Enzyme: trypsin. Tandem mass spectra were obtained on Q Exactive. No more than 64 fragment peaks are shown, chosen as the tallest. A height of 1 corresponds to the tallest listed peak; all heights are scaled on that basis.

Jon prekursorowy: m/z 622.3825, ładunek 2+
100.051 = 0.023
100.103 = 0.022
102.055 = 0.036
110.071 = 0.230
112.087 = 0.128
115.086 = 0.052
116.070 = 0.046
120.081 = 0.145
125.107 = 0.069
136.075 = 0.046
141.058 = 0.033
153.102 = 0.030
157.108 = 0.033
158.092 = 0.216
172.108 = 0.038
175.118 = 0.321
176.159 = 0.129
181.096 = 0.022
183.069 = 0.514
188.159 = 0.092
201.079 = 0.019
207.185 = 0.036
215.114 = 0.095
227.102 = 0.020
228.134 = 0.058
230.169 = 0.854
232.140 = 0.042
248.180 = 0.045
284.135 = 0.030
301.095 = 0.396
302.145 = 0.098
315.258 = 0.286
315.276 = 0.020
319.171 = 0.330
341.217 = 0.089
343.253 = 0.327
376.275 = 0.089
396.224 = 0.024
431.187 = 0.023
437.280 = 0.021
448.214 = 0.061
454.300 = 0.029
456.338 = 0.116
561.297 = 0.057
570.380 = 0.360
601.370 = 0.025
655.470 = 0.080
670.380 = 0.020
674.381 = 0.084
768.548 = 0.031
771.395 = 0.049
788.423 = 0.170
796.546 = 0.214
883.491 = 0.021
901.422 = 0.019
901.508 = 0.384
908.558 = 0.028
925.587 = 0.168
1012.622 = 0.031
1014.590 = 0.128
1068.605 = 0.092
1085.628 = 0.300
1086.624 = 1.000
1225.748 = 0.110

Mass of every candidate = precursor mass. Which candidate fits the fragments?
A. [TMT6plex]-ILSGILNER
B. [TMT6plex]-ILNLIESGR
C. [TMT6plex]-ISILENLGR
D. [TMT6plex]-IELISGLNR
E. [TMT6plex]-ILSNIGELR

Option: B; peptide: [TMT6plex]-ILNLIESGR. The number of matched b and y ions is 5 for A, 14 for B, 5 for C, 3 for D and 5 for E.

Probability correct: 0.99
Assigned peaks:
  175.118 y(1)
  232.140 y(2)
  319.171 y(3)
  448.214 y(4)
  561.297 y(5)
  674.381 y(6)
  788.423 y(7)
  901.508 y(8)
  343.253 b(1)
  456.338 b(2)
  570.380 b(3)
  796.546 b(5)
  925.587 b(6)
  1012.622 b(7)
  157.108 y(1)-H2O
  158.092 y(1)-NH3
  215.114 y(2)-NH3
  302.145 y(3)-NH3
  431.187 y(4)-NH3
  771.395 y(7)-NH3
  883.491 y(8)-H2O
  908.558 b(6)-NH3
  315.258 a(1)
  768.548 a(5)
  341.217 internal-LNL
  454.300 internal-LNLI
  102.055 immonium E
  112.087 immonium R-NH3
  230.169 cleaved tag